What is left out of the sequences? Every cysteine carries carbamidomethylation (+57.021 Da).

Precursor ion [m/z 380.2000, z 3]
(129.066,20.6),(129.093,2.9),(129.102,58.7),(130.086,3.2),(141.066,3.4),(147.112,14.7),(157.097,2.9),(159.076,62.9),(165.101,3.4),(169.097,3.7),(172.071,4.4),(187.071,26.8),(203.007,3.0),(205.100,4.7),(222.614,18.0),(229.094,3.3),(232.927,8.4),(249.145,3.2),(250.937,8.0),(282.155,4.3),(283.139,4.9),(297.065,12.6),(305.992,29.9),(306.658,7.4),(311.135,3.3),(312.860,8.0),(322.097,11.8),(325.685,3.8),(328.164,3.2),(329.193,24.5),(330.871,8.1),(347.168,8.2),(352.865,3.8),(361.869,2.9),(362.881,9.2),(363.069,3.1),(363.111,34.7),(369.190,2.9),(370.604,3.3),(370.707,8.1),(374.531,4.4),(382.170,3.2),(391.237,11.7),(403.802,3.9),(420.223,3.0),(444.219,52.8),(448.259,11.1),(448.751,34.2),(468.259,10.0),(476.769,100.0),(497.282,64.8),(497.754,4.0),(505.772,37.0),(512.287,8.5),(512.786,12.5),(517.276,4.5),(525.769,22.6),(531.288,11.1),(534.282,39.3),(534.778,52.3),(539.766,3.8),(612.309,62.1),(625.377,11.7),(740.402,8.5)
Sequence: DAGNGVKPAPGR
Estimated probability: 90%
Mods: none; Formula: C47H79N17O16; Protein: C-Jun-amino-terminal kinase-interacting protein 3 (MAPK8IP3, Q9UPT6); Protein positions: 724-735; Precursor neutral mass: 1137.578 Da; Order not shown by the fragments: G5-V6, P8-A9, P10-R12
Matched peaks:
(129.066,20.6) (none),(129.093,2.9) (none),(129.102,58.7) (none),(130.086,3.2) (none),(141.066,3.4) (none),(147.112,14.7) (none),(157.097,2.9) (none),(159.076,62.9) (a2),(165.101,3.4) (y3^2+),(169.097,3.7) (none),(172.071,4.4) (none),(187.071,26.8) (b2),(203.007,3.0) (none),(205.100,4.7) (none),(222.614,18.0) (none),(229.094,3.3) (int GNG),(232.927,8.4) (none),(249.145,3.2) (y5^2+),(250.937,8.0) (none),(282.155,4.3) (none),(283.139,4.9) (none),(297.065,12.6) (none),(305.992,29.9) (none),(306.658,7.4) (none),(311.135,3.3) (none),(312.860,8.0) (none),(322.097,11.8) (none),(325.685,3.8) (none),(328.164,3.2) (int GNGV),(329.193,24.5) (y3),(330.871,8.1) (none),(347.168,8.2) (none),(352.865,3.8) (none),(361.869,2.9) (none),(362.881,9.2) (none),(363.069,3.1) (none),(363.111,34.7) (none),(369.190,2.9) (none),(370.604,3.3) (none),(370.707,8.1) (none),(374.531,4.4) (parent-17^3+),(382.170,3.2) (none),(391.237,11.7) (y8^2+),(403.802,3.9) (none),(420.223,3.0) (none),(444.219,52.8) (none),(448.259,11.1) (y9^2+),(448.751,34.2) (none),(468.259,10.0) (y10-17^2+),(476.769,100.0) (y10^2+),(497.282,64.8) (y5),(497.754,4.0) (none),(505.772,37.0) (none),(512.287,8.5) (y11^2+),(512.786,12.5) (none),(517.276,4.5) (none),(525.769,22.6) (none),(531.288,11.1) (none),(534.282,39.3) (none),(534.778,52.3) (none),(539.766,3.8) (none),(612.309,62.1) (none),(625.377,11.7) (y6),(740.402,8.5) (none)

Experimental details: Sample source (organism): Homo sapiens. Fragmented using HCD.